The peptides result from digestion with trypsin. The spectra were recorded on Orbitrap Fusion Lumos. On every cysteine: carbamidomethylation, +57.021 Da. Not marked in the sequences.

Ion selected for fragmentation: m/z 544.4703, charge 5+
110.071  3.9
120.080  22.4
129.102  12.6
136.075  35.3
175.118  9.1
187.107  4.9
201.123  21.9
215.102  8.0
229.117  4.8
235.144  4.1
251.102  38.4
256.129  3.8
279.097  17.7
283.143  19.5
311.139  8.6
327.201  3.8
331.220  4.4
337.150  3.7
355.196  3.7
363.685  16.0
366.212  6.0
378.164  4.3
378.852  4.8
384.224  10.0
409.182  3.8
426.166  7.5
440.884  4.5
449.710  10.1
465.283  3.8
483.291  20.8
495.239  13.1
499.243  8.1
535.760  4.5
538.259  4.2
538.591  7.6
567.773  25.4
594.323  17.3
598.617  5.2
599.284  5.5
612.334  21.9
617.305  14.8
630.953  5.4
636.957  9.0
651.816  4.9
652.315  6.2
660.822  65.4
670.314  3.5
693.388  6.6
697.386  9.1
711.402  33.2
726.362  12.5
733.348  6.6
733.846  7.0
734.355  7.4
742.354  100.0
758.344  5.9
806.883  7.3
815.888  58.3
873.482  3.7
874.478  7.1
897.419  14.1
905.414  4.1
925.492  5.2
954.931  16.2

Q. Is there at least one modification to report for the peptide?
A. No modification to report.

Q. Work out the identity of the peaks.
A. y1 +R (175.118), y2 +R (331.220), y5 +HEE (726.362), y5++ (363.685), y7++ +GD (449.710), y8++ +V (499.243), y9++ +H (567.773), y9+++ (378.852), y10++ +V (617.305), y11++ +S (660.822), y11+++ (440.884), y12++ +Y (742.354), y12+++ (495.239), y13++ +F (815.888), y14++ +Y (897.419), y14+++ (598.617), y15++ +D (954.931), y15+++ (636.957), b2 +DI (229.117), b6 (612.334), b7 +V (711.402), b9 +VD (925.492), y11-H2O++ (651.816), y11-NH3++ (652.315), y12-H2O++ (733.348), y12-NH3++ (733.846), y13-H2O++ (806.883), b6-H2O (594.323), b7-H2O (693.388), b13-H2O++ (734.355), a2 (201.123), internal SV (187.107), internal VD (215.102), internal YS (251.102), internal PGT (256.129), internal DY (279.097), internal YF-CO (283.143), internal YF (311.139), internal PGTV (355.196), internal VDY (378.164), internal KPGT (384.224), internal HVGD (409.182), internal DYF (426.166), immonium H (110.071), immonium F (120.080), immonium Y (136.075)

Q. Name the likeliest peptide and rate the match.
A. DIKPGTVVDYFYSVHVGDHEERR (prob. 99%)

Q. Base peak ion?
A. At m/z 742.354 the ion is y12++, which denotes the last 12 residues (YSVHVGDHEERR), charge 2+.